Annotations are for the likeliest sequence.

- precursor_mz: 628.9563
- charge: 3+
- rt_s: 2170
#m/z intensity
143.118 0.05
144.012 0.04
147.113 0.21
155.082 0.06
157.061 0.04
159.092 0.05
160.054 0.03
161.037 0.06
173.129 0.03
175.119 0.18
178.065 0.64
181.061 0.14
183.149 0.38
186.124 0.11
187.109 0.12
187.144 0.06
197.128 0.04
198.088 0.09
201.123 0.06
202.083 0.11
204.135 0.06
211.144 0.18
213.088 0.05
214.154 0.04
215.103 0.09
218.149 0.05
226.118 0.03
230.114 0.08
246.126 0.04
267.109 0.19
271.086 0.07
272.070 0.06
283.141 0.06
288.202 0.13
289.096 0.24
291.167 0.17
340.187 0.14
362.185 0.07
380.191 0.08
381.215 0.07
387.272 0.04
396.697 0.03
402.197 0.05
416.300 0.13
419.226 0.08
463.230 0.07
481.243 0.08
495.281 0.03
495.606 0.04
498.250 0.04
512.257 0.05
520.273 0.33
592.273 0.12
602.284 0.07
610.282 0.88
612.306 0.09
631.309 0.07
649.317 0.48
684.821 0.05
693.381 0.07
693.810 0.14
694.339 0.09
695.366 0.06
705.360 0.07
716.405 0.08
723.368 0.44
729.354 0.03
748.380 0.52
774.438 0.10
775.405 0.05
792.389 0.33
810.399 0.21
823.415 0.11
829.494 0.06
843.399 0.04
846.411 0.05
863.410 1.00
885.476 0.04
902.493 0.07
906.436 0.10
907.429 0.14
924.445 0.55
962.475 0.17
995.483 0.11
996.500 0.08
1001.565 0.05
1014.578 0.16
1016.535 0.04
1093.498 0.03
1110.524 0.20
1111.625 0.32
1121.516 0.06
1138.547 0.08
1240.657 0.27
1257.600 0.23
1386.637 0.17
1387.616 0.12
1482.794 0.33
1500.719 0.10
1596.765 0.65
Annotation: 147.113 y1 | 218.149 y2 | 381.215 y3 | 823.415 y7 | 924.445 y8 | 995.483 y9 | 498.250 y9²⁺ | 1110.524 y10 | 1257.600 y11 | 1386.637 y12 | 693.810 y12²⁺ | 1596.765 y14 | 289.096 b2 | 201.123 y2-NH3 | 748.380 y6-H2O | 906.436 y8-H2O | 907.429 y8-NH3 | 1093.498 y10-NH3 | 684.821 y12-H2O²⁺ | 271.086 b2-H2O | 272.070 b2-NH3 | 230.114 internal ATG | 340.187 internal PIE | 602.284 internal PIEFD
Proposed sequence: C(cam)QPIEFDATGNRDYAK (firm, 99%)
Precursor mass error: -0.1 ppm; Bonds covered: 10 of 15; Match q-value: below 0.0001; Protein match: Integrin alpha-V (ITGAV, P06756); Species: Homo sapiens; Neutral mass: 1883.847 Da
Likely co-fragmented peptide: HELTEISNVDVETQSGK, 3+, precursor 629.31. Ions: 204.135 y2 | 267.109 b2 | 291.167 y3 | 380.191 b3 | 419.226 y4 | 481.243 b4 | 520.273 y5 | 610.282 b5 | 649.317 y6 | 723.368 b6 | 810.399 b7 | 863.410 y8 | 962.475 y9 | 1138.547 b10

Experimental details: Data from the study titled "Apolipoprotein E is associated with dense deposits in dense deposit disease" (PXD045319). Derived from Homo sapiens. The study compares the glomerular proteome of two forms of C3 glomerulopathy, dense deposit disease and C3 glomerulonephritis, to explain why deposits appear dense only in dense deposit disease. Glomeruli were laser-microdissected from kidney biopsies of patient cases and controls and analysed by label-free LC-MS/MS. Sample conditions: material: laser-microdissected glomeruli (FFPE kidney biopsy); clinical group: C3 glomerulonephritis. Proteins were subjected to digestion with trypsin.